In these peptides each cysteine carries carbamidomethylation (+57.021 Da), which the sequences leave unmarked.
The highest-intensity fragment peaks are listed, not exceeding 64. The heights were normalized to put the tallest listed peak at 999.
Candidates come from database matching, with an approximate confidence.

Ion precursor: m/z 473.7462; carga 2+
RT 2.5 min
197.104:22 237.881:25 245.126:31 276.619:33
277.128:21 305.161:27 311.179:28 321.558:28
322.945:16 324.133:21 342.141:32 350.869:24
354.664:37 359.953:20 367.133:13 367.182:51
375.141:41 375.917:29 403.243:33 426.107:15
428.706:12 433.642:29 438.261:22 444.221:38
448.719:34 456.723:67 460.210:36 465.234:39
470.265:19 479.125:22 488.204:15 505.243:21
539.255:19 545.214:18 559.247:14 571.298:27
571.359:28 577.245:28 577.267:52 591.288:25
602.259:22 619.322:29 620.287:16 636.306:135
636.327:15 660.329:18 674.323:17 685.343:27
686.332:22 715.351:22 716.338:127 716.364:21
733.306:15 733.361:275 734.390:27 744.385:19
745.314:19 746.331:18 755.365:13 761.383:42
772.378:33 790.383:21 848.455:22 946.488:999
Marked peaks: 539.255 is y4+, 636.306 is y5+ +P, 733.361 is y6+ +P, 367.182 is y6++, 311.179 is b3+ +GRP, 571.298 is b5+ +PY, 685.343 is b6+ +N, 772.378 is b7+ +S, 245.126 is y2-NH3+, 715.351 is y6-H2O+, 716.338 is y6-NH3+, 197.104 is b2-NH3+, 465.234 is prec-NH3++, 946.488 is prec+, 559.247 is internal PPYNS
Ranking:
- GRPPYNSR, probability 99%
PTMs: none
Chemical formula: C40H63N15O12
Monoisotopic mass: 945.4781 Da
Mass error: -0.2 ppm
Share of listed intensity explained: 60%
Backbone bonds with an ion: 6 of 7
Protein: Putative binding protein BruAb2_0648 (BruAb2_0648, Q577X5)
Position in protein: 167-174
Observed mass: 945.478 Da

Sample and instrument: The origin of the sample is Brucella abortus. Sample details: material: cell lysate; extract: Strep-tag affinity pull-down of MpcA (MagStrep XT beads). Peptides were generated by digestion with trypsin. These spectra were measured on timsTOF Pro.